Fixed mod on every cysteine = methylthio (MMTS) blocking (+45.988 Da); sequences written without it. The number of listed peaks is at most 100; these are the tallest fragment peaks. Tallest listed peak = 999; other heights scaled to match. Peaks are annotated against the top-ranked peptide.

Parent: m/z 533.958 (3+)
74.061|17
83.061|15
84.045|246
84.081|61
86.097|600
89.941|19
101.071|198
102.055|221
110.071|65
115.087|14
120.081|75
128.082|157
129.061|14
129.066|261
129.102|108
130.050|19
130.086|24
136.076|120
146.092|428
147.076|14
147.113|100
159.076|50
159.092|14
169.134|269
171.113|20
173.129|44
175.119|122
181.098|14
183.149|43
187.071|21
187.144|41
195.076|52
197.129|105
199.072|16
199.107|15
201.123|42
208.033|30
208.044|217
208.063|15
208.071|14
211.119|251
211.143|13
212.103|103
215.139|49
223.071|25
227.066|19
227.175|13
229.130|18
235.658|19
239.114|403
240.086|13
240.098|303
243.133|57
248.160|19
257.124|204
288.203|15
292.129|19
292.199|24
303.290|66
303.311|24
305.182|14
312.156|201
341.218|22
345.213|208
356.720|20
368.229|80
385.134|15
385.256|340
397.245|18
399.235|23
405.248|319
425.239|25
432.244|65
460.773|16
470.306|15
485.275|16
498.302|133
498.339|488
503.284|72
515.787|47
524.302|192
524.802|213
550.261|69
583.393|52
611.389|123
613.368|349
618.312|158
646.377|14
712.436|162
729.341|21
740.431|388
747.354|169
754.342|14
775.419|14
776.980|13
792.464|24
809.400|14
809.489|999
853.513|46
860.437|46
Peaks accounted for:
m/z 86.097: Imm-L/I
m/z 740.431: b6
m/z 84.045: Imm-E-H2O
m/z 102.055: Imm-E
m/z 345.213: y3
m/z 747.354: y7
m/z 618.312: y6
m/z 498.302: b4
m/z 611.389: b5
m/z 129.102: y1-H2O
m/z 147.113: y1
m/z 503.284: y5
m/z 432.244: y4
m/z 84.081: Imm-K-NH3
m/z 583.393: a5
m/z 860.437: y8
m/z 853.513: b7
m/z 130.086: y1-NH3
m/z 399.235: b3
m/z 729.341: y7-H2O
m/z 248.160: y2
m/z 74.061: y1++
m/z 485.275: y5-H2O
m/z 470.306: a4
Peptide call: LREVIEIEDASPTK
Probability correct: 0.99
Mods: none; Molecular formula: C69H118N18O25; Calculated monoisotopic mass: 1598.8516 Da; Bonds covered: 11 of 13; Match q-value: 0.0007; From protein: Transcriptional regulator ATRX (Atrx, Q61687); Precursor neutral mass: 1598.852 Da
Looks chimeric with: QQPVDIPLR (2+), giving y1 175.119, b2 257.124, y2 288.203, y3 385.256, y4 498.339, y5 613.368, y6 712.436, y7 809.489

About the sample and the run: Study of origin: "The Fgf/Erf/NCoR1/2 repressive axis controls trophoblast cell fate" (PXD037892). Material from Mus musculus was analysed. Experimental condition: strain: TSGFP trophoblast stem cell line; material: trophoblast stem cells; genotype: Tbl1x-3xFlag overexpression; treatment: PD0325901; dose: 3 µM; extract: anti-FLAG co-immunoprecipitation of nuclear extract, on-bead digest; method: Q Exactive HF. The proteins were cleaved with trypsin. MS2 fragmentation method: HCD.